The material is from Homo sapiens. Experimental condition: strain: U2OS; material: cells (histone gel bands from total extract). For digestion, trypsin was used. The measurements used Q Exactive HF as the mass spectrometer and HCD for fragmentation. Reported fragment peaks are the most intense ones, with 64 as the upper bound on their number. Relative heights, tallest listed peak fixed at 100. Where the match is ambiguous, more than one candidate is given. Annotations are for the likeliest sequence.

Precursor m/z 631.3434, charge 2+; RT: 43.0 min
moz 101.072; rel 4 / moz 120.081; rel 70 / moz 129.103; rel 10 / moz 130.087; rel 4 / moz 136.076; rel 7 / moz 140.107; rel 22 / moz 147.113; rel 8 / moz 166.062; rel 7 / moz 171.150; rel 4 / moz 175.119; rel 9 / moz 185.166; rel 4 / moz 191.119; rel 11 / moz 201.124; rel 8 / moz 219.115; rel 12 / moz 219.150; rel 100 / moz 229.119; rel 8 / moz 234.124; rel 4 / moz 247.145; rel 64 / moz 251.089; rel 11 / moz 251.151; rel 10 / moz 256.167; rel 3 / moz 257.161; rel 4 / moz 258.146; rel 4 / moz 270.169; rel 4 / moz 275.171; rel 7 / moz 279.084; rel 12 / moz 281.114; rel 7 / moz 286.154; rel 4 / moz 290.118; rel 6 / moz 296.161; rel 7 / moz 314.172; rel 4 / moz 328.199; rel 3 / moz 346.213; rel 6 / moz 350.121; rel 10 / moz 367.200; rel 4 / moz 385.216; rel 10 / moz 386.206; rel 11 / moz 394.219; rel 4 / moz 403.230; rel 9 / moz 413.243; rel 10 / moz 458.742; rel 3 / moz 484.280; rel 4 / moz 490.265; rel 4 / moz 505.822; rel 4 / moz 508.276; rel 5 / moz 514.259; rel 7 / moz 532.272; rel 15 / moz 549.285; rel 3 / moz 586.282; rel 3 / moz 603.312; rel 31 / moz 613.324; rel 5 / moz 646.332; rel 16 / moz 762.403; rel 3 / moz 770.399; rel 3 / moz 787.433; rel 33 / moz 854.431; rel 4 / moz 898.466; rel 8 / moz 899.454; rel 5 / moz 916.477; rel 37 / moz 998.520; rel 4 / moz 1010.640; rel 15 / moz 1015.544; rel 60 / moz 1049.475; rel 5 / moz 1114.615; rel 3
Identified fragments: 147.11: y1 | 275.17: y2 | 403.23: y3 | 532.27: y4 | 603.31: y5 | 787.43: y6 | 394.22: y6++ | 916.48: y7 | 458.74: y7++ | 1015.54: y8 | 508.28: y8++ | 1114.62: y9 | 247.15: b2 | 346.21: b3 | 129.10: y1-H2O | 130.09: y1-NH3 | 257.16: y2-H2O | 258.15: y2-NH3 | 386.21: y3-NH3 | 514.26: y4-H2O | 586.28: y5-NH3 | 770.40: y6-NH3 | 385.22: y6-H2O++ | 898.47: y7-H2O | 899.45: y7-NH3 | 998.52: y8-NH3 | 328.20: b3-H2O | 549.29: b9-H2O++ | 219.15: a2 | 201.12: internal VE-CO | 229.12: internal VE | 256.17: internal K(prop)A | 296.16: internal EK(prop)-H2O | 314.17: internal EK(prop) | 413.24: internal VEK(prop) | 484.28: internal VEK(prop)A | 101.07: immonium Q | 120.08: immonium F
Proposed sequence: FVVEK(prop)AEQQK
Confidence: 90%
Formula: C57H92N14O18
Mass error: +0.7 ppm
Matched intensity: 74%
Backbone bonds with an ion: 9 of 9
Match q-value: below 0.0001
Protein: Prohibitin 1 (PHB1, P35232)
Location: 198-207
Observed mass: 1260.672 Da
Order not shown by the fragments: none